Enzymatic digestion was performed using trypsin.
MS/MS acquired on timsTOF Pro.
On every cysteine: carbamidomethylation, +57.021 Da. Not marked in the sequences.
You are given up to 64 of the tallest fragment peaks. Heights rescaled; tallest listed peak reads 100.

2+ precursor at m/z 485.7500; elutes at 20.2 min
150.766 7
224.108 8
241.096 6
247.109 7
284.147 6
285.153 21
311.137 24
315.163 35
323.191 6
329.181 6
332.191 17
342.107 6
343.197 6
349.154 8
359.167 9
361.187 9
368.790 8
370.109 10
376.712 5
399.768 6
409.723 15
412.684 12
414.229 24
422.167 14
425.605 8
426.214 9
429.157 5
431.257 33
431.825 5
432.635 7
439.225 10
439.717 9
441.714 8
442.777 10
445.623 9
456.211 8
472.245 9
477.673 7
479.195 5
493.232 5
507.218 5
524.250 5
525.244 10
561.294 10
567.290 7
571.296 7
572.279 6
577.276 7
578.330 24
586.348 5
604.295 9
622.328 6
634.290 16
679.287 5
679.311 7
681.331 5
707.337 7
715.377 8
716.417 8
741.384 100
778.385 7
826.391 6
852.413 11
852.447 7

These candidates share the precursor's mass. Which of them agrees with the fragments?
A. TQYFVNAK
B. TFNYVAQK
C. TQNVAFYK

(A)
b and y ions that find a matching peak: 4 for A, 0 for B and 1 for C.

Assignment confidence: secure
Fragment ions:
m/z 285.153: VNA internal
m/z 315.163: y3-NH3
m/z 332.191: y3
m/z 361.187: FVN internal
m/z 414.229: y4-NH3
m/z 431.257: y4
m/z 524.250: YFVN internal
m/z 561.294: y5-NH3
m/z 578.330: y5
m/z 741.384: y6
m/z 852.413: y7-NH3